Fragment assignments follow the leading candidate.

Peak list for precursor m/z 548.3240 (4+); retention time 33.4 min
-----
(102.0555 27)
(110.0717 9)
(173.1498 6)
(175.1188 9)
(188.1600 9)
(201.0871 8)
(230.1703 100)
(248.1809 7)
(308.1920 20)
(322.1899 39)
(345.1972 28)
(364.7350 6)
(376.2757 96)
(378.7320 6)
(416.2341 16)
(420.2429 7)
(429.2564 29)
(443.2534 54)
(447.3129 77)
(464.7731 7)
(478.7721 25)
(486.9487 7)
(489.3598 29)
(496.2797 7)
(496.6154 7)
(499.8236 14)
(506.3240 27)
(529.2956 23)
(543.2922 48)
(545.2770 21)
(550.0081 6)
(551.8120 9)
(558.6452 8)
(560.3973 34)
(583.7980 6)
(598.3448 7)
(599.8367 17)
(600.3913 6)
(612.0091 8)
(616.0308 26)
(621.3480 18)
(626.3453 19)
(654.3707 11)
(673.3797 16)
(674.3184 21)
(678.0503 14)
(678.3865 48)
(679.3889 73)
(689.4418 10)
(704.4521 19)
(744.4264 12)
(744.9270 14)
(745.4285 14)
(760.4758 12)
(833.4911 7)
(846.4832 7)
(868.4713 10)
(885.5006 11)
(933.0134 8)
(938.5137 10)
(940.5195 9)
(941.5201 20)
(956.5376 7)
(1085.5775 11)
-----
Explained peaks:
mz,ion
376.28,y1
489.36,y2
704.45,y4
833.49,y5
506.32,y9+++
616.03,y12+++
345.20,b1
416.23,b2
545.28,b3
674.32,b4
551.81,b6++
420.24,b7+++
679.39,b8++
496.28,b9+++
600.39,y3-NH3
1085.58,b6-NH3
543.29,b6-NH3++
621.35,b7-NH3++
102.06,imm E
230.17,intact tag
496.62,b9+++ isotope
Candidates, best first:
#1 (+229.16)-DAEEAK(+229.16)RVESQLK(+229.16) [99%]
Elemental formula: C86[13C]12H167N22[15N]3O30 | Precursor error: +2.0 ppm | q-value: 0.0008 | Organism: Mus musculus | Observed mass: 2189.267 Da
Probably mixed in: (+229.16)-RQELEAELAK(+229.16)/3 at m/z 548.99, with y2 447.31, y3 560.40, y4 689.44, y5 760.48, b5 885.50, b6 956.54

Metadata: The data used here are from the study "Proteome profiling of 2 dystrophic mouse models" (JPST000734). Origin (species): Mus musculus. Sample conditions: strain: C57BL/6 background; material: tibialis anterior muscle; health: mixed: healthy and Duchenne muscular dystrophy models; time: 16 weeks of age; multiplexed genotypes: wild type, mdx, mdx52 (3 mice each); fraction: IEF fraction 69. The digesting enzyme was trypsin. Instrument: Q Exactive; fragmentation: HCD.